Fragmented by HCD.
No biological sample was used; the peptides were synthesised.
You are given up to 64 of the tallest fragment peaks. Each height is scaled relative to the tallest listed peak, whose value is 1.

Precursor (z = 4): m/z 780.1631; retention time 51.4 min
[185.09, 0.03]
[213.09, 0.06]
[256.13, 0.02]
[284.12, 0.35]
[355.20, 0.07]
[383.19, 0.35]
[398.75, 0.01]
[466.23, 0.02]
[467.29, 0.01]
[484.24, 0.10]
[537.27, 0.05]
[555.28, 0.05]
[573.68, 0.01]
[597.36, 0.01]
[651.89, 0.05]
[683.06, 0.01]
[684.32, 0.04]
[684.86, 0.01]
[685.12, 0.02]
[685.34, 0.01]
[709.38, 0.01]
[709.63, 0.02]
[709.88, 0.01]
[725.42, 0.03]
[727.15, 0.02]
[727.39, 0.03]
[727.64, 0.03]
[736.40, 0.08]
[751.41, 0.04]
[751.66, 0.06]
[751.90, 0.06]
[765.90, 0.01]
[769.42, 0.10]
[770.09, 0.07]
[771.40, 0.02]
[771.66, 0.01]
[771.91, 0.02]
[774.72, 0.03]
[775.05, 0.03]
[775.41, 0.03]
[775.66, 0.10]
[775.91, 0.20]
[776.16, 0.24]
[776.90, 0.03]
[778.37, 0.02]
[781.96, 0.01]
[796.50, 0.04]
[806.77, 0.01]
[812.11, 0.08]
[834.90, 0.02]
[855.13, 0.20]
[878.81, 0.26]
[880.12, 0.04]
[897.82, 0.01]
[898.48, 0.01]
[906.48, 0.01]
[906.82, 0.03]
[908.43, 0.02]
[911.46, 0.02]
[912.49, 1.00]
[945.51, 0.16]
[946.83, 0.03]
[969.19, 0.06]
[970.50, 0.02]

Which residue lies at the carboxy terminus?
Arginine [R].

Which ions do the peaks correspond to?
y7 at 796.50, y7++ at 398.75, y8++ +H at 467.29, y12++ at 651.89, y13++ +F at 725.42, y14++ +L at 781.96, y15+++ +R at 573.68, y16+++ +A at 597.36, y18+++ +QE at 683.06, y19+++ +C(+57.02) at 736.40, y20+++ +V at 769.42, y21+++ +Q at 812.11, y22+++ +E at 855.13, y23+++ +A at 878.81, y24+++ +T at 912.49, y25+++ +V at 945.51, y25++++ at 709.38, y26+++ +A at 969.19, b2 +DP at 213.09, b3 +A at 284.12, b4 +V at 383.19, b5 +T at 484.24, b6 +A at 555.28, b7 +E at 684.32, b9 +QV at 911.46, b14++ at 778.37, b15++ +L at 834.90, b16++ +F at 908.43, b21+++ at 774.72, b5-H2O at 466.23, b6-H2O at 537.27, a2 at 185.09, a3 at 256.13, a4 at 355.20, prec-H2O++++ at 775.66, prec-NH3++++ at 775.91, y25++++ iso1 at 709.63, y25++++ iso2 at 709.88, prec-NH3++++ iso1 at 776.16

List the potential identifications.
DPAVTAEQVC(+57.02)QEARLFGALQHPNIIALR
Reliability: very high